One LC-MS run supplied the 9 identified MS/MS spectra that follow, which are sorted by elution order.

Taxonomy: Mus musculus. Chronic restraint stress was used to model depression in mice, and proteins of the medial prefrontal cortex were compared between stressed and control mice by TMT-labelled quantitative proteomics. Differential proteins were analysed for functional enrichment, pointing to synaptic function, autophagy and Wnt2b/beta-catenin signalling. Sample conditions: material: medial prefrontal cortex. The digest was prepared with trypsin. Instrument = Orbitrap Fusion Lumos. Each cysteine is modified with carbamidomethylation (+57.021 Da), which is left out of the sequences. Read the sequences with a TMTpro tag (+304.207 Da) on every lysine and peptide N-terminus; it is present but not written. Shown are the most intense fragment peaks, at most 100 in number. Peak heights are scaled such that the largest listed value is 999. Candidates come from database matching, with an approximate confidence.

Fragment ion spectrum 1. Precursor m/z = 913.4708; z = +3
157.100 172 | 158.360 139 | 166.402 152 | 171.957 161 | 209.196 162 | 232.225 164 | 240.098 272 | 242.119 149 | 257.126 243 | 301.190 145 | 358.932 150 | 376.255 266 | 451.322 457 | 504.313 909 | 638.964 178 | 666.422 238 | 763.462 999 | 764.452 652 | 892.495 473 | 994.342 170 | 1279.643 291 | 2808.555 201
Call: AQPYQQEEPSQQQEPSQK
Reliability: 0.90
Could also be: none
Peak assignments: y4+ = 763.462, b2+ = 504.313, b5+ = 892.495, y1+ = 451.322, b1+ = 376.255, internal QQ = 257.126, y3+ = 666.422

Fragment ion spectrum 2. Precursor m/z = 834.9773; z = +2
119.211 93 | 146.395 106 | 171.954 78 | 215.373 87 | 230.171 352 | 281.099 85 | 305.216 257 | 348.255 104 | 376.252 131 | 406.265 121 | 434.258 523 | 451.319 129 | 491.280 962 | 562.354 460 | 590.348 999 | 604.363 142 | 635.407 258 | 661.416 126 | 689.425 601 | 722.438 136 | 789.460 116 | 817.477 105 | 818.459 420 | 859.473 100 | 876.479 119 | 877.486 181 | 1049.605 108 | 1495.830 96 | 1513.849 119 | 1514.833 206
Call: ADLQGSASPSK
Reliability: 0.99
Could also be: none
Peak assignments: b2+ = 491.280, y3+ = 635.407, intact tag = 305.216, b3+ = 604.363, y4+ = 722.438, b1+ = 376.252, y1+ = 451.319, b6+ = 876.479, a1+ = 348.255

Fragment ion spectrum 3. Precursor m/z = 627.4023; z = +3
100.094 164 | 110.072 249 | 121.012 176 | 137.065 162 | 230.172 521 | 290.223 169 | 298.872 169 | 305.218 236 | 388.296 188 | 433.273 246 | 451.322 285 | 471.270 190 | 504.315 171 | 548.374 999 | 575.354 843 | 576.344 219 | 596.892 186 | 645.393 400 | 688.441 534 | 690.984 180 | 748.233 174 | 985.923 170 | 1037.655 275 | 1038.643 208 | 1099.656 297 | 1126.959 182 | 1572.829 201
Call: QAAIPKDPK
Reliability: 0.99
Could also be: none
Peak assignments: y2+ = 548.374, b3+ = 575.354, b4+ = 688.441, y3-H2O+ = 645.393, y1+ = 451.322, b1+ = 433.273, intact tag = 305.218, y5++ = 596.892, b2+ = 504.315

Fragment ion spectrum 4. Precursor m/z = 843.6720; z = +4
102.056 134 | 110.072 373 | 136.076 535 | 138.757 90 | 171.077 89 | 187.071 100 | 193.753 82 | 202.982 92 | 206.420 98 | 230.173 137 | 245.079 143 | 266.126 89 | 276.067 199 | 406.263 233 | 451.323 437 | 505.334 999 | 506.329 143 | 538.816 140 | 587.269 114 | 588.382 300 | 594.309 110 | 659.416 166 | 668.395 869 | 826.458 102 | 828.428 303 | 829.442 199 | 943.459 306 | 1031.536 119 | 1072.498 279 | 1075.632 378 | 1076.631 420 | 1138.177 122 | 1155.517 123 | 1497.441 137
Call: TVYCDETADESSGVNVHQPTAFAHK
Reliability: 0.90
Could also be: none
Peak assignments: b2+ = 505.334, b3+ = 668.395, Y immonium = 136.076, y1+ = 451.323, y7+ iso1 = 1076.631, y7+ = 1075.632, H immonium = 110.072, b5+ = 943.459, b4+ = 828.428, y2+ = 588.382, b6+ = 1072.498, b1+ = 406.263, internal CD = 276.067, y3+ = 659.416, internal DE = 245.079, E immonium = 102.056, internal AD = 187.071, internal HQ = 266.126

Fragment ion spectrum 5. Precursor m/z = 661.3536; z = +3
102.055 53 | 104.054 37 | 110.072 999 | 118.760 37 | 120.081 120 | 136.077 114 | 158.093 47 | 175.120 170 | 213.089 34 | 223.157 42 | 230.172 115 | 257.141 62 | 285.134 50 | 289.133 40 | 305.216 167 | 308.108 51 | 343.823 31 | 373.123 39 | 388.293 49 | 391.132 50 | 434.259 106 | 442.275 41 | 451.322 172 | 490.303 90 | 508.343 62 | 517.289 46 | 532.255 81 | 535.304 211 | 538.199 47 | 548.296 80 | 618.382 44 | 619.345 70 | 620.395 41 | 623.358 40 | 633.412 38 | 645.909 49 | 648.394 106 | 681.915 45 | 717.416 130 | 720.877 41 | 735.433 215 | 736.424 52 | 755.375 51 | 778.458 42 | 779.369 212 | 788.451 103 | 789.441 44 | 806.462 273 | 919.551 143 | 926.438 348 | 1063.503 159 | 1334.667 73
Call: ETISALHFCETLTR
Reliability: 0.99
Could also be: none
Peak assignments: H immonium = 110.072, y7+ = 926.438, b5+ = 806.462, b4+ = 735.433, y6+ = 779.369, b2+ = 535.304, y1+ = 175.120, intact tag = 305.216, y8+ = 1063.503, b6+ = 919.551, b4-H2O+ = 717.416, F immonium = 120.081, b3+ = 648.394, b1+ = 434.259, b5-H2O+ = 788.451, y4+ = 490.303, y8++ = 532.255, y11+ = 1334.667, y5+ = 619.345, E immonium = 102.055, internal FC = 308.108, internal CET = 391.132, internal FCET = 538.199, y1-NH3+ = 158.093, b2-H2O+ = 517.289, a3+ = 620.395

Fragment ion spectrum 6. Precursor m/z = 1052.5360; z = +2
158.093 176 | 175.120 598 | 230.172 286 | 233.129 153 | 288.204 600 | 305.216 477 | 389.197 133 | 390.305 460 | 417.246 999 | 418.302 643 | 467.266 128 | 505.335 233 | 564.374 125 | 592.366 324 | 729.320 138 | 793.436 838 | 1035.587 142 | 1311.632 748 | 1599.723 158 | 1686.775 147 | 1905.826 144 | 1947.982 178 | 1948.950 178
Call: ISSSNPYSTVTMDELR
Reliability: 0.90
Could also be: none
Peak assignments: y3+ = 417.246, b5+ = 793.436, y11+ = 1311.632, b1+ = 418.302, y2+ = 288.204, y1+ = 175.120, intact tag = 305.216, a1+ = 390.305, b3+ = 592.366, b2+ = 505.335, y1-NH3+ = 158.093, y14+ = 1599.723, y15+ = 1686.775, a3+ = 564.374

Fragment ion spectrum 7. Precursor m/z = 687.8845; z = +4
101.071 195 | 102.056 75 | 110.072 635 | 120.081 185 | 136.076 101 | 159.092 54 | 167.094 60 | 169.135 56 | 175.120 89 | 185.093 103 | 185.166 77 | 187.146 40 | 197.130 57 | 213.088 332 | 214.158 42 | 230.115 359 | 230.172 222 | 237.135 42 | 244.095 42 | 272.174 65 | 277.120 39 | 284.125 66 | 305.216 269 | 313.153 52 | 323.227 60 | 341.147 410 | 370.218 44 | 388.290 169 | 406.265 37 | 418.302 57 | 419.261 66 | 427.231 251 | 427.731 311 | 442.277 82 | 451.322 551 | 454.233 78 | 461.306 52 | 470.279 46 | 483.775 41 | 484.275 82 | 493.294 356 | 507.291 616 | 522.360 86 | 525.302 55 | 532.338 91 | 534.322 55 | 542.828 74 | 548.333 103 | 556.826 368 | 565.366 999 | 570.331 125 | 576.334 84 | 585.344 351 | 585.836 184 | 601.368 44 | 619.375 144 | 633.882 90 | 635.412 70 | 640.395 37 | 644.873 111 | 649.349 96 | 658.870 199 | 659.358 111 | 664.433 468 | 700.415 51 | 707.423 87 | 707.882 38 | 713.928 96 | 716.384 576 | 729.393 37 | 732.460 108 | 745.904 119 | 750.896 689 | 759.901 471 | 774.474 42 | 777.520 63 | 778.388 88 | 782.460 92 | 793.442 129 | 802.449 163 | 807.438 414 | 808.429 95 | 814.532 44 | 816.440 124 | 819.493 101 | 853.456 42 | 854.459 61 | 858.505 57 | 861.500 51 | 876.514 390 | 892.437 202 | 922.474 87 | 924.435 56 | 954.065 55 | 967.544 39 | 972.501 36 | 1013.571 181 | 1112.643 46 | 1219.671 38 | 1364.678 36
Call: NLSLSGHVGFDSLPDQLVNK
Reliability: 0.90
Could also be: none
Peak assignments: y2+ = 565.366, b12-H2O++ = 750.896, H immonium = 110.072, b7++ = 507.291, b11++ = 716.384, y1+ = 451.322, b12++ = 759.901, y3+ = 664.433, b13-H2O++ = 807.438, internal PDQ = 341.147, b6+ = 876.514, b8++ = 556.826, internal PD = 213.088, intact tag = 305.216, b10++ = 658.870, Q immonium = 101.071, F immonium = 120.081, b7+ = 1013.571, b3+ = 619.375, b13++ = 816.440, b4+ = 732.460, internal PD-CO = 185.093, y2-NH3+ = 548.333, b5+ = 819.493, b2+ = 532.338, b15++ = 922.474, b9-H2O++ = 576.334, internal LPDQ = 454.233, b1+ = 419.261, y4+ = 777.520, b6-H2O+ = 858.505, b8+ = 1112.643, b3-H2O+ = 601.368, internal HV = 237.135, internal DQ = 244.095

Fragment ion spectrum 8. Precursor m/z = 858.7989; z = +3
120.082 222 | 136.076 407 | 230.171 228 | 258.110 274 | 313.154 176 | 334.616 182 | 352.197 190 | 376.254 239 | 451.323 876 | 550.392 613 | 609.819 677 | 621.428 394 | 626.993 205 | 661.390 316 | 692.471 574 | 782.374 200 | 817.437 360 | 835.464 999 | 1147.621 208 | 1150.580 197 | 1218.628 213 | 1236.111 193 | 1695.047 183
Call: ALGDSSPSQAMQEYIAAVK
Reliability: 0.90
Could also be: none
Peak assignments: b6+ = 835.464, y1+ = 451.323, y2+ = 550.392, y4+ = 692.471, Y immonium = 136.076, y3+ = 621.428, b6-H2O+ = 817.437, b4+ = 661.390, internal QE = 258.110, b1+ = 376.254, b10+ = 1218.628, internal PSQ = 313.154

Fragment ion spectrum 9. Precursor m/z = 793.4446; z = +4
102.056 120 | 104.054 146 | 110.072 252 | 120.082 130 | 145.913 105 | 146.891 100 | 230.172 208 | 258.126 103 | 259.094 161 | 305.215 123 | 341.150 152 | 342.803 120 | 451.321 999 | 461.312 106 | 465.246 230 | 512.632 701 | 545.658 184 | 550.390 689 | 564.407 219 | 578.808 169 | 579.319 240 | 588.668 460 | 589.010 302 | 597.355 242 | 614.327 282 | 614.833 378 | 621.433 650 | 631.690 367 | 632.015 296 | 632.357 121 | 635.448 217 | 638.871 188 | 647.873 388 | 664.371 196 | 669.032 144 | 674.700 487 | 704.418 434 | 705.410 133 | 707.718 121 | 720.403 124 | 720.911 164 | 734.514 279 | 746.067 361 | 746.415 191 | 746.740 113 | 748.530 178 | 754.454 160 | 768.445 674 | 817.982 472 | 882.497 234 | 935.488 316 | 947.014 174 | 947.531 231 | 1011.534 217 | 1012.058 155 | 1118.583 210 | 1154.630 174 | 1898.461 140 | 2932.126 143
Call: MAAVDHINAVLQEGDPENTLLALK
Reliability: 0.90
Could also be: none
Peak assignments: y1+ = 451.321, b9++ iso1 = 614.833, b9++ = 614.327, H immonium = 110.072, b6++ = 465.246, y2+ = 564.407, y3+ = 635.448, y4+ = 748.530, b8++ = 578.808, b11++ iso1 = 720.911, M immonium = 104.054, b11++ = 720.403, intact tag = 305.215, E immonium = 102.056